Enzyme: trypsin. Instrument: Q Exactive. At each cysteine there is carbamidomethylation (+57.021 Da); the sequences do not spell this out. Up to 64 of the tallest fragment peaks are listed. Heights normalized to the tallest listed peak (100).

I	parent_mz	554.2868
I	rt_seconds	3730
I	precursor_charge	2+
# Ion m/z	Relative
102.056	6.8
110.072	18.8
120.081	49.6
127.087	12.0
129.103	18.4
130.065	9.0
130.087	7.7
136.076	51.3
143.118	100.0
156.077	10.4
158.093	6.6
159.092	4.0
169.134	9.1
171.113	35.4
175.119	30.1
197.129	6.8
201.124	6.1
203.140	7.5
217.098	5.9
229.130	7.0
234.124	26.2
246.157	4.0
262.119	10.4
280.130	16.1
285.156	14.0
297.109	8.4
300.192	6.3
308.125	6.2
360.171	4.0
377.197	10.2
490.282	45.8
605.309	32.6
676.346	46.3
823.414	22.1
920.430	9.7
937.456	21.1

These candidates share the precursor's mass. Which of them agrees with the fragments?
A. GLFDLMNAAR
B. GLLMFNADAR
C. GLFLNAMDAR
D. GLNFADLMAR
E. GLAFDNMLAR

GLNFADLMAR (D).

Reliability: very strong, 99%
Identified fragments:
imm. F 120.081
a(2) 143.118
y(1)-NH3 158.093
b(2) 171.113
y(1) 175.119
y(2)-NH3 229.130
int. NF-CO 234.124
y(2) 246.157
int. NF 262.119
b(3) 285.156
y(3)-NH3 360.171
y(3) 377.197
y(4) 490.282
y(5) 605.309
y(6) 676.346
y(7) 823.414
y(8)-NH3 920.430
y(8) 937.456